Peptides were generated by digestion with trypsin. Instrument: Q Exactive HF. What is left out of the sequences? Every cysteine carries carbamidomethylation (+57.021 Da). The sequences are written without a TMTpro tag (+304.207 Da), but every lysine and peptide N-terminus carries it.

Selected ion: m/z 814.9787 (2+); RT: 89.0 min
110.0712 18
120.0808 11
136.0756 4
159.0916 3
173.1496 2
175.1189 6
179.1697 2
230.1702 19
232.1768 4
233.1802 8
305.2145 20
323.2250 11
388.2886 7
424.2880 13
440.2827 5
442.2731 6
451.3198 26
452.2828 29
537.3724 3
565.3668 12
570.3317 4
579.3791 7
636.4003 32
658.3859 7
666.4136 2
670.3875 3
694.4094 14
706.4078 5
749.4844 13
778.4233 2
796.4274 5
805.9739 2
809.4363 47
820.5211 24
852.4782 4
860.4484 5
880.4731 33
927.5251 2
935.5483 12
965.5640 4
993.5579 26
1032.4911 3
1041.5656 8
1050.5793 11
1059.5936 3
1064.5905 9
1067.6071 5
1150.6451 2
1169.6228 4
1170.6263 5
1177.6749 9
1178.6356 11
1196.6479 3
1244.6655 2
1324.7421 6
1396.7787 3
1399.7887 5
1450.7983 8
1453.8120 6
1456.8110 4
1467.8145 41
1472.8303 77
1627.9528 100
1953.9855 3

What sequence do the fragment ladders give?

A neutral mass of 1627.943 Da follows from the precursor at m/z 814.9787 with charge 2+.

y fragments, read from the C-terminus, starting with one water and one proton (19.018):
y1 451.3198: +432.3020 = K(+304.21)
y2 579.3791: +128.0593 = Q
y3 636.4003: +57.0212 = G
y4 749.4844: +113.0841 = L/I
y5 820.5211: +71.0367 = A
y6 935.5483: +115.0272 = D
y7 1064.5905: +129.0422 = E
y8 1177.6749: +113.0844 = L/I
What remains between the final y ion and the whole peptide (MH+)? 451.28 = F with the terminal +304.21

b ladder, read from the N-terminal end, beginning with a proton (1.007):
b1 452.2828: +451.2755 = F with the terminal +304.21
b2 565.3668: +113.0840 = L/I
b3 694.4094: +129.0426 = E
b4 809.4363: +115.0269 = D
b5 880.4731: +71.0368 = A
b6 993.5579: +113.0848 = L/I
b7 1050.5793: +57.0214 = G
b8 1178.6356: +128.0563 = Q
Step from the final b ion to the whole peptide (MH+ - H2O): 432.30 = K(+304.21)

FLEDALGQK, calculated mass 1627.943 Da, is the peptide that was matched. The steps do not tell L from I, so the letters chosen there are not shown by the ladders.

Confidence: 0.99
Peak identities: 451.32 y1+, 579.38 y2+, 636.40 y3+, 749.48 y4+, 820.52 y5+, 935.55 y6+, 1064.59 y7+, 1177.67 y8+, 452.28 b1+, 565.37 b2+, 694.41 b3+, 809.44 b4+, 880.47 b5+, 993.56 b6+, 1050.58 b7+, 1178.64 b8+, 424.29 a1+, 537.37 a2+, 666.41 a3+, 852.48 a5+, 965.56 a6+, 1150.65 a8+, 805.97 precursor-H2O++, 120.08 immonium F, 305.21 tag ion